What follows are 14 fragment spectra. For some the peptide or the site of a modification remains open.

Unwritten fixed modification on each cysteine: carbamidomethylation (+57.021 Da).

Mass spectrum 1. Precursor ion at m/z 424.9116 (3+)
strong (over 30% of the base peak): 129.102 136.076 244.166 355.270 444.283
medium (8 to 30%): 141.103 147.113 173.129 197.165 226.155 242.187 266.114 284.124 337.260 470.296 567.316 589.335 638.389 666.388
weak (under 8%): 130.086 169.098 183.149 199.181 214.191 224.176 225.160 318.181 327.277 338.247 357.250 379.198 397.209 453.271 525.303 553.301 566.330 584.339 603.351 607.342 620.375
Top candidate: no peptide assigned

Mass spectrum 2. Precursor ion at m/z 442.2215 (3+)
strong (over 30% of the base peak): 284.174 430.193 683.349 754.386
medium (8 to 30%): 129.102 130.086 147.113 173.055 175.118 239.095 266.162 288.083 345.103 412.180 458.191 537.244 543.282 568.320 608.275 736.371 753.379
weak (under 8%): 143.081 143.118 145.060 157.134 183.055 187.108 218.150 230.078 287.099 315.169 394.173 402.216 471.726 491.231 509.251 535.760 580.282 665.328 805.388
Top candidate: not identified

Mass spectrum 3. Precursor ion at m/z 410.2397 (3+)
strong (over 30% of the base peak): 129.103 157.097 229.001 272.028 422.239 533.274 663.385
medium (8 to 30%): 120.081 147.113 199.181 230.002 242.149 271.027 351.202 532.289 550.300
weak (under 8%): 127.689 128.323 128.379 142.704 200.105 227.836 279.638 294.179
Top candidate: unidentified

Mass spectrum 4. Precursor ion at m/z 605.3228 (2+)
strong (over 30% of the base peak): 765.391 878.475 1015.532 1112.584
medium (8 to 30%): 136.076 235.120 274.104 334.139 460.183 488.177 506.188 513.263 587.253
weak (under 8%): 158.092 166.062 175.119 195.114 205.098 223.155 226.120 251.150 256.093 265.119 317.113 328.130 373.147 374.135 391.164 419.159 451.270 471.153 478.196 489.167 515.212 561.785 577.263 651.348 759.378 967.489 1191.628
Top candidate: no confident match

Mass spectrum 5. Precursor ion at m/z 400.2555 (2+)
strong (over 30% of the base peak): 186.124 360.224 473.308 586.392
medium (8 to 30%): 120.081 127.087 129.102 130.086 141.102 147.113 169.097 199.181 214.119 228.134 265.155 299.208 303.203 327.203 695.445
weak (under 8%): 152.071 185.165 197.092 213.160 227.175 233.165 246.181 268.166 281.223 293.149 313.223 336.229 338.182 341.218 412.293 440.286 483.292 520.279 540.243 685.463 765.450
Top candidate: NVILGGVK [high, 98%]
Chemical formula: C36H66N10O10
Monoisotopic mass: 798.4963 Da
Mass error: +0.1 ppm
Share of listed intensity explained: 76%
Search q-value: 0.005
Peaks accounted for:
  186.12 a2
  586.39 y6
  360.22 y4
  473.31 y5
  214.12 b2
  147.11 y1
  129.10 y1-H2O
  327.20 b3
  299.21 a3
  130.09 y1-NH3
  228.13 internal-LGG
  303.20 y3
  199.18 internal-IL-CO
  341.22 internal-ILGG
  412.29 a4
  246.18 y2
  227.18 internal-IL
  185.17 internal-VI-CO
  440.29 b4
  685.46 y7
  213.16 internal-VI
  197.09 b2-NH3

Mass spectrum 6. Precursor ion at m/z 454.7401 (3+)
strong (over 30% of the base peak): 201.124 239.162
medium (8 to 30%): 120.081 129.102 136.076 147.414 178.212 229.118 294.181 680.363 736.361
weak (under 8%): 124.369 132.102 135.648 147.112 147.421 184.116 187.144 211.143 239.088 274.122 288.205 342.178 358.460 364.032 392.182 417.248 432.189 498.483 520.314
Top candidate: no confident match

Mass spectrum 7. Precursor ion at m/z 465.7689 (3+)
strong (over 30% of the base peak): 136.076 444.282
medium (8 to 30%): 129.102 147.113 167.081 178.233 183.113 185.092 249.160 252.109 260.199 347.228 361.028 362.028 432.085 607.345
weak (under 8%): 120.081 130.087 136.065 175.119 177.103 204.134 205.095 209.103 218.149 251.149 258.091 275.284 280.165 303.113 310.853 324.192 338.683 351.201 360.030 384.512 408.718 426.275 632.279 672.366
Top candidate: unassigned

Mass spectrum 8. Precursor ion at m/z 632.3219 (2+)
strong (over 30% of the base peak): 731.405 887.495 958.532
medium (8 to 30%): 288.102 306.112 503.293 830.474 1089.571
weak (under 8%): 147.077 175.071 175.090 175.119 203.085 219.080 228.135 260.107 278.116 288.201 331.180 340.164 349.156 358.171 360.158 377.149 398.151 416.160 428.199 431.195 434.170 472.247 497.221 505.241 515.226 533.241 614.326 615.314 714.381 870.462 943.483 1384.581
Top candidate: MSNTVPTSSALR [fairly high, 90%]
Chemical formula: C51H90N16O19S
Monoisotopic mass: 1262.6289 Da
Mass error: +0.3 ppm
Share of listed intensity explained: 29%
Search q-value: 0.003
Peaks accounted for:
  731.41 y7
  830.47 y8
  175.12 y1
  416.16 b4-H2O
  434.17 b4
  515.23 b5-H2O
  288.20 y2
  505.24 a5
  533.24 b5
  219.08 b2
  714.38 y7-NH3

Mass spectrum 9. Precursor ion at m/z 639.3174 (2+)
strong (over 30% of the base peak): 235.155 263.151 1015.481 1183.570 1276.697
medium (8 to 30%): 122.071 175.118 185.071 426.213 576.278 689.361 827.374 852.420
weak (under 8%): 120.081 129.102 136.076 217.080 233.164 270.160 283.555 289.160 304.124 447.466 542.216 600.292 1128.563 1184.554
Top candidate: none found

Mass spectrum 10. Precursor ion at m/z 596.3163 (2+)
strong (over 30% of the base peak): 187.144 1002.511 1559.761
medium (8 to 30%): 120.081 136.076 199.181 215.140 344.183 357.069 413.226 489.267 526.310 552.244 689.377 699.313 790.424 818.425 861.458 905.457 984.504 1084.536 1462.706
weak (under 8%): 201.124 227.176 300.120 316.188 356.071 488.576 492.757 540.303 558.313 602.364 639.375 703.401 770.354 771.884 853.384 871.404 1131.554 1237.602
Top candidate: unidentified

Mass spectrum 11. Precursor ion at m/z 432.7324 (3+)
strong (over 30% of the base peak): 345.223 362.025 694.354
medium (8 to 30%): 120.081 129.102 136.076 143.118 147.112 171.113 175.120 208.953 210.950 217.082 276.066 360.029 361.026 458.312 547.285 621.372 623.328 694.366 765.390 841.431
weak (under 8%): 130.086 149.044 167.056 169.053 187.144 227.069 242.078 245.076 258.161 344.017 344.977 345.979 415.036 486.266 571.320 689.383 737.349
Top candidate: no confident match

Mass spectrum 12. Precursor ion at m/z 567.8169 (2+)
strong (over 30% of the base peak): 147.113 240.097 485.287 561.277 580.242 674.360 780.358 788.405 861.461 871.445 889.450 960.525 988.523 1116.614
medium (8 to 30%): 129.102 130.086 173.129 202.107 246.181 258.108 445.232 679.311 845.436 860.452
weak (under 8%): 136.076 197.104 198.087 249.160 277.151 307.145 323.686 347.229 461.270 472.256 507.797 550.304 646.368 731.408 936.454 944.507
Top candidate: GREAFINTVK [fairly high, 95%]
Chemical formula: C50H83N15O15
Monoisotopic mass: 1133.6193 Da
Mass error: -0.1 ppm
Share of listed intensity explained: 65%
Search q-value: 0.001
Peaks accounted for:
  889.45 b8
  788.41 b7
  674.36 b6
  147.11 y1
  960.53 a9
  871.45 b8-H2O
  988.52 b9
  561.28 b5
  861.46 a8
  130.09 y1-NH3
  246.18 y2
  445.23 b8^2+
  129.10 y1-H2O
  347.23 y3
  197.10 b2-NH3
  461.27 y4
  646.37 a6

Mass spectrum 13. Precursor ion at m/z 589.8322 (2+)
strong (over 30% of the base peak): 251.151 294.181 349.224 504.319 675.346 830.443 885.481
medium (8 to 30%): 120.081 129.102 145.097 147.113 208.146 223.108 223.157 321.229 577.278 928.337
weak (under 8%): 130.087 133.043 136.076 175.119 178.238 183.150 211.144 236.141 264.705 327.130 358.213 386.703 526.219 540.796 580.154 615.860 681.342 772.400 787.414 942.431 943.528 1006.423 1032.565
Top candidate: unassigned

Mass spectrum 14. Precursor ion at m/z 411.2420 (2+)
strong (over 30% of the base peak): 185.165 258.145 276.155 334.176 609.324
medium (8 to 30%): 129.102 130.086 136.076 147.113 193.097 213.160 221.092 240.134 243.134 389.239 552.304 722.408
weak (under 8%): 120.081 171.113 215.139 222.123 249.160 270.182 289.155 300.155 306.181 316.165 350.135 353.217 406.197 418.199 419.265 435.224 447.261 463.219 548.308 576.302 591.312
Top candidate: VLGYIEK [fairly high, 95%]
Chemical formula: C39H64N8O11
Monoisotopic mass: 820.4695 Da
Mass error: -0.0 ppm
Share of listed intensity explained: 91%
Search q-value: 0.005
Peaks accounted for:
  185.17 a2
  609.32 y5
  276.16 y2
  334.18 internal-LGY
  258.15 y2-H2O
  722.41 y6
  136.08 Imm-Y
  221.09 internal-GY
  389.24 y3
  147.11 y1
  129.10 y1-H2O
  193.10 internal-GY-CO
  213.16 b2
  243.13 internal-IE
  130.09 y1-NH3
  552.30 y4
  463.22 internal-GYIE
  215.14 internal-IE-CO
  270.18 b3
  447.26 internal-LGYI
  171.11 internal-LG
  406.20 internal-YIE
  591.31 y5-H2O

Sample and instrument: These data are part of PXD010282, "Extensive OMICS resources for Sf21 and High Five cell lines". Species listed for the study: Spodoptera frugiperda and Trichoplusia ni. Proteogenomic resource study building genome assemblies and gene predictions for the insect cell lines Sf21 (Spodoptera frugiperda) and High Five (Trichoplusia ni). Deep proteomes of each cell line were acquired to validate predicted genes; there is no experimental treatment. Peptides were generated by digestion with trypsin. Fragment peaks have been charge-reduced to 1+ wherever their charge could be determined.